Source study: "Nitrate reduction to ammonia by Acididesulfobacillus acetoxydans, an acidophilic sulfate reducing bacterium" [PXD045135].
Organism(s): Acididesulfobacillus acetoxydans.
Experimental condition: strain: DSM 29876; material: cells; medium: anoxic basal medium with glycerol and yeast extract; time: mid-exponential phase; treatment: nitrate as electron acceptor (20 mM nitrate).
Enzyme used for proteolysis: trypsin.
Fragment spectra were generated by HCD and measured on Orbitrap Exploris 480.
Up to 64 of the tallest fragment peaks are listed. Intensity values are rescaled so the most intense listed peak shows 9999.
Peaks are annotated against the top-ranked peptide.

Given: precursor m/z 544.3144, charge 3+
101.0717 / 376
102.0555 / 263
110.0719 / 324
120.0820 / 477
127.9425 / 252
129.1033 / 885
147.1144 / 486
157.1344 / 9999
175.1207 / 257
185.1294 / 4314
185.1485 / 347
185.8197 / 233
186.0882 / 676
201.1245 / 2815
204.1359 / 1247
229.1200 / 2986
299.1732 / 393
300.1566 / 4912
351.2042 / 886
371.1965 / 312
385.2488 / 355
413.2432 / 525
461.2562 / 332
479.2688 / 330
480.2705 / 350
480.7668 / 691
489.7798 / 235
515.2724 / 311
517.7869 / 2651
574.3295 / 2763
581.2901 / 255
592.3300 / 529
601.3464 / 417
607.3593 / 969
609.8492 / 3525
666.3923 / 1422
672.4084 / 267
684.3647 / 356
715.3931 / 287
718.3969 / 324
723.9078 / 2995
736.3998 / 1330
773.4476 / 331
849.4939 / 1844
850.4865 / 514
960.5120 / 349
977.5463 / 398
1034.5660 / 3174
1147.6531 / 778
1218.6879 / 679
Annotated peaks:
- 147.11: y1
- 204.14: y2
- 351.20: y3
- 479.27: y4
- 607.36: y5
- 736.40: y6
- 849.49: y7
- 977.55: y8
- 1034.57: y9
- 517.79: y9^2
- 1147.65: y10
- 574.33: y10^2
- 1218.69: y11
- 609.85: y11^2
- 666.39: y12^2
- 723.91: y13^2
- 185.13: b2
- 300.16: b3
- 413.24: b4
- 129.10: y1-H2O
- 461.26: y4-H2O
- 718.40: y6-H2O
- 960.51: y8-NH3
- 480.27: y8-H2O^2
- 480.77: y8-NH3^2
- 715.39: y13-NH3^2
- 157.13: a2
- 385.25: a4
- 186.09: GQ internal
- 201.12: LD-CO internal
- 229.12: LD internal
- 299.17: LGQ internal
- 371.20: QIE internal
- 101.07: imm(Q)
- 102.06: imm(E)
- 120.08: imm(F)
Candidates, best first:
1) ALDIALGQIEKQFGK | 99%
Mods: none
Calculated mass: 1629.9090 Da
Error: +7.6 ppm
Share of listed intensity explained: 93%
Backbone bonds with an ion: 13 of 14
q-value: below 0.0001
Neutral mass: 1629.921 Da
Order not shown by the fragments: A1-L2